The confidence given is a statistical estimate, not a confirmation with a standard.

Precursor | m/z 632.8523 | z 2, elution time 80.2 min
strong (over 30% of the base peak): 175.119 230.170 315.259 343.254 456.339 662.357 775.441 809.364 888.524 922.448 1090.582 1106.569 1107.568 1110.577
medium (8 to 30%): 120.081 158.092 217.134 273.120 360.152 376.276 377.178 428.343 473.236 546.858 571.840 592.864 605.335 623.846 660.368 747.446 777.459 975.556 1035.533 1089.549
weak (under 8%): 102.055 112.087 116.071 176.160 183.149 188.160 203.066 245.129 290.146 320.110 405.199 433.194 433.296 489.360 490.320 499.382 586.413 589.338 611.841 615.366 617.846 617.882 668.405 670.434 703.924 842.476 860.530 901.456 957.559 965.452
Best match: [TMT6plex]-LLC[Methylthio]GLLSDR (0.99)
Modifications: a TMT 6/10/11-plex tag on the N-terminus and methylthio (MMTS) blocking on C3
Molecular formula: C51[13C]4H98N13[15N]O15S2
Mass error: +1.5 ppm
Intensity explained: 66%
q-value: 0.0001
Protein match: Macrophage migration inhibitory factor (Mif, P34884)
Location: 79-87
Order not fixed by the main ion series: none
Ion assignments: 175.119 -> y_1, 230.170 -> intact tag, 775.441 -> b_5, 922.448 -> y_8, 343.254 -> b_1, 662.357 -> b_4, 1090.582 -> b_8, 888.524 -> b_6, 456.339 -> b_2, 809.364 -> y_7, 315.259 -> a_1, 747.446 -> a_5, 623.846 -> p-H2O++, 605.335 -> b_3, 360.152 -> y_3-NH3, 158.092 -> y_1-NH3, 660.368 -> y_6, 975.556 -> b_7, 273.120 -> y_2-NH3, 428.343 -> a_2, 473.236 -> y_4-NH3, 377.178 -> y_3, 320.110 -> internal-LC[Methylthio]G, 290.146 -> y_2, 433.194 -> internal-LC[Methylthio]GL, 860.530 -> a_6, 112.087 -> imm R-NH3, 203.066 -> internal-SD

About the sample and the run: The origin of the sample is Mus musculus. Recorded for this sample: strain: C57BL/6J; material: quadriceps muscle; extract: TiO2 phosphopeptide enrichment (acetyl-lysine flow-through); sex: male; mixed groups: young, aged, aged + Corylin, pooled reference. Enzymatic digestion was performed using trypsin. The peptides were measured on Orbitrap Fusion Lumos.